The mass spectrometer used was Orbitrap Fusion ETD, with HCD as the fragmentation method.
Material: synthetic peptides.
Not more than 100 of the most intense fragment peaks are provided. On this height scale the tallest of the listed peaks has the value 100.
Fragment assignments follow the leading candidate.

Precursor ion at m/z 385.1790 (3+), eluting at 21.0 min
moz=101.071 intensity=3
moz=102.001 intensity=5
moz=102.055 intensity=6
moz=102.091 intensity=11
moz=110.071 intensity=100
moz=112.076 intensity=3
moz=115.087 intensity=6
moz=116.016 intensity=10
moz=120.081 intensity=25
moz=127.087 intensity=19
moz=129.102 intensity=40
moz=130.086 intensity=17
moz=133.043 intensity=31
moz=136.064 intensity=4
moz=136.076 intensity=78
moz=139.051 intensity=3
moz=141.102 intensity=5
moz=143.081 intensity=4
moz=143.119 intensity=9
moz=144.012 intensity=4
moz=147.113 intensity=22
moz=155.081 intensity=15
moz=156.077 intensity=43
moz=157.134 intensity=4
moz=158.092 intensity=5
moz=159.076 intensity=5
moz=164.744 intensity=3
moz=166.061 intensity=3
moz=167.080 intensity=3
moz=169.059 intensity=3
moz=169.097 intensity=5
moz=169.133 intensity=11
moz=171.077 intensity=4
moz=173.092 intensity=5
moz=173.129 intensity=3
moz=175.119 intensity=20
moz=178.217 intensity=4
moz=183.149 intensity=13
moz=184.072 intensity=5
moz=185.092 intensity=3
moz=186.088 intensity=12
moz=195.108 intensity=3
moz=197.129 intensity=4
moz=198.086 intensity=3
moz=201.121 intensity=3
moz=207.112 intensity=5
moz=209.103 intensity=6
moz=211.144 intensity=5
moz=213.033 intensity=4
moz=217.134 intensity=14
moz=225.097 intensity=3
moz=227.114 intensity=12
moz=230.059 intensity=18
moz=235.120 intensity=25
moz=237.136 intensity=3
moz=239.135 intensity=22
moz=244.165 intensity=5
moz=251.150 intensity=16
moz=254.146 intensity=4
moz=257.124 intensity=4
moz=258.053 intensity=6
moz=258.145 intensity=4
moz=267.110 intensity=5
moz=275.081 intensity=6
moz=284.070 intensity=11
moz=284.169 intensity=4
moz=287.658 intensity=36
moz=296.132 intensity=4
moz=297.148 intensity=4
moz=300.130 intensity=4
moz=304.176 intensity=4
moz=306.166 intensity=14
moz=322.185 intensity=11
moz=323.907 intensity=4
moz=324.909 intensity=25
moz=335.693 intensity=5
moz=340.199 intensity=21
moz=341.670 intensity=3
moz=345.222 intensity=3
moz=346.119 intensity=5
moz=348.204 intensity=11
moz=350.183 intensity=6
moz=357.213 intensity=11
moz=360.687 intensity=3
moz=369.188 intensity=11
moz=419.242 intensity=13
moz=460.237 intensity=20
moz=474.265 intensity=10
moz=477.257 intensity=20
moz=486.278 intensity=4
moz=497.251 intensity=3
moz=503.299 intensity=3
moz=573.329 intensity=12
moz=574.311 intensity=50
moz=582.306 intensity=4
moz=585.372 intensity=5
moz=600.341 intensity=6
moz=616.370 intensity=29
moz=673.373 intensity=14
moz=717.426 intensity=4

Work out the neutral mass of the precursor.
Applying (m/z − 1.00728) × 3 yields 1152.515 Da.

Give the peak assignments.
mz,ion
156.077,y1
227.114,y2
340.199,y3
477.257,y4
239.135,y4++
574.311,y5
287.658,y5++
369.188,y6++
497.251,y9++
275.081,b2
346.119,b3
209.103,y2-H2O
322.185,y3-H2O
258.053,b2-NH3
133.043,a1
257.124,int NAA
348.204,int PHL
419.242,int PHLA
110.071,imm H
136.076,imm Y

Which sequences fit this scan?
C(+57.02)NAAYPHLAH
Match confidence: 0.99

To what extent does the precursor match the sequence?
The mass error is +1.5 ppm, as the calculated m/z is 385.1784.